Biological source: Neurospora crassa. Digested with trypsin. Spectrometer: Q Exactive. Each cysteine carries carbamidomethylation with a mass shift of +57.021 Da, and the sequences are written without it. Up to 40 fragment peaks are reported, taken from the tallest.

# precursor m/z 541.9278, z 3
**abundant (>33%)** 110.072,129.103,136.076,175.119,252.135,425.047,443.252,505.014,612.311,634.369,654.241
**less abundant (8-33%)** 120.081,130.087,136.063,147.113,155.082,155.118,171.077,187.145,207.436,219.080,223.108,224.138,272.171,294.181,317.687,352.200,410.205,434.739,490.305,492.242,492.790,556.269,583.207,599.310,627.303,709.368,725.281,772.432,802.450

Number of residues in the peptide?
15 residues.

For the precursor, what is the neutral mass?
1622.762 Da, where the mass equals 3 times (m/z − 1.00728).

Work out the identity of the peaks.
147.113 y1; 294.181 y2; 490.305 y4; 802.450 y7; 583.207 b5; 654.241 b6; 725.281 b7; 129.103 y1-18; 130.087 y1-17; 136.063 b2-17^2; 556.269 b6-98; 627.303 b7-98; 410.205 PPSQ internal; 120.081 immonium F

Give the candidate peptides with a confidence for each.
1. RMS[Phospho]GAAAPPSQPVFK (prob. 99%)

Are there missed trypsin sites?
1, on the C-terminal side of R1.

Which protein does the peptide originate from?
Polarity defective-2 (pod-2, V5ILT6), residues 264 to 278.

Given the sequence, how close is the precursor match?
By calculation the m/z is 541.9286, which means an error of -1.5 ppm.

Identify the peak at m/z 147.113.
mz=147.113; ion=y1; description=the last residue (K), charge 1+